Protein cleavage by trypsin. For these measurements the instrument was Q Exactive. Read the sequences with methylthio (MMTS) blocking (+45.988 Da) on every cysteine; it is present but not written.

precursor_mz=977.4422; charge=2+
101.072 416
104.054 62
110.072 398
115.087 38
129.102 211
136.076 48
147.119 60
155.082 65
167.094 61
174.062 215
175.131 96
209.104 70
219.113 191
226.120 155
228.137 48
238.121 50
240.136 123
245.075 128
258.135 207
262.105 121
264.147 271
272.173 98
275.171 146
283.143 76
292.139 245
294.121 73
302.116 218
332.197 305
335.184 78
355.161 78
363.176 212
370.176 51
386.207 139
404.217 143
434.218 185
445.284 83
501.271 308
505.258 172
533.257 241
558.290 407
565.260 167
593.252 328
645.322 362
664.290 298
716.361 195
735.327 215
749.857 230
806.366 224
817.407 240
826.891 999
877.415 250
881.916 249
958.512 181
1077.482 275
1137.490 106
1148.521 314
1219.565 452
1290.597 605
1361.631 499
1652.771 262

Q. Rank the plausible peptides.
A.
1. [Acetyl]-MQPGHAAAAMETASGPQEK (firm)

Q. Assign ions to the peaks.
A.
  101.072 Imm-Q
  104.054 Imm-M
  110.072 Imm-H
  129.102 y1-H2O
  155.082 int PG
  209.104 int HA
  226.120 int QP
  283.143 int QPG
  292.139 int PGH
  302.116 b2
  355.161 int PQE
  363.176 int PGHA
  370.176 int SGPQ
  386.207 y3-H2O
  404.217 y3
  434.218 int PGHAA
  501.271 y4
  558.290 y5
  565.260 a5
  593.252 b5
  645.322 y6
  664.290 b6
  716.361 y7
  735.327 b7
  749.857 y15++
  806.366 b8
  817.407 y8
  826.891 y17++
  877.415 b9
  881.916 y18-H2O++
  1077.482 y10
  1137.490 b11
  1148.521 y11
  1219.565 y12
  1290.597 y13
  1361.631 y14
  1652.771 y17

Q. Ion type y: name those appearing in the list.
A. y3, y4, y5, y6, y7, y8, y10, y11, y12, y13, y14, y15 and y17.

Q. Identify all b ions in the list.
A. b2, b5, b6, b7, b8, b9 and b11.